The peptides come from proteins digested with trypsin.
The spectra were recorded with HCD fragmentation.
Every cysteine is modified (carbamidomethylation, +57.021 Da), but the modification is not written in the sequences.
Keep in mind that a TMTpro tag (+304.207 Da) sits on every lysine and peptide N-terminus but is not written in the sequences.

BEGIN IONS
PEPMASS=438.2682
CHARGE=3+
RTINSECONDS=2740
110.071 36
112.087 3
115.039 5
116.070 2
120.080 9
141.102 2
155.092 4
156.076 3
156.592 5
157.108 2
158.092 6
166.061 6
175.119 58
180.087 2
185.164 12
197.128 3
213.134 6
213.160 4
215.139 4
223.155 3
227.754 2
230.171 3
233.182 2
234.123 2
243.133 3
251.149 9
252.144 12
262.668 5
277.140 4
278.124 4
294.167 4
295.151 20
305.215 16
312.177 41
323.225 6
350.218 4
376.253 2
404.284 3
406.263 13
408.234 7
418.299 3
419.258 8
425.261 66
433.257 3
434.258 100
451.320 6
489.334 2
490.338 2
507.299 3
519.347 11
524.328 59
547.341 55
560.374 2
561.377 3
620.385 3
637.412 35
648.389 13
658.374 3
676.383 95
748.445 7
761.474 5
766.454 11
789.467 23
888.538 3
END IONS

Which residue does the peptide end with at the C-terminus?
Arginine, symbol R.

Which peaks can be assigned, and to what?
175.119 is y1 +R, 312.177 is y2 +H, 156.592 is y2(2+), 425.261 is y3 +I, 213.134 is y3(2+), 524.328 is y4 +V, 262.668 is y4(2+), 637.412 is y5 +L, 766.454 is y6 +E, 434.258 is b1 +E, 547.341 is b2 +I, 676.383 is b3 +E, 789.467 is b4 +L, 888.538 is b5 +V, 157.108 is y1-18, 158.092 is y1-17, 294.167 is y2-18, 295.151 is y2-17, 408.234 is y3-17, 507.299 is y4-17, 620.385 is y5-17, 748.445 is y6-18, 658.374 is b3-18, 406.263 is a1, 519.347 is a2, 648.389 is a3, 761.474 is a4, 185.164 is LV-28 internal, 213.160 is LV internal, 215.139 is IE-28 internal, 223.155 is IH-28 internal, 243.133 is IE internal, 251.149 is IH internal, 350.218 is VIH internal, 110.071 is imm H, 112.087 is imm R-17, 305.215 is whole tag

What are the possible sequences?
EIELVIHR, 99%

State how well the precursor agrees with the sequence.
The calculated m/z equals 438.2685; accordingly, the error equals -0.6 ppm.

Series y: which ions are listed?
y1, y2, y3, y4, y5 and y6.

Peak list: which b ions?
b1, b2, b3, b4 and b5.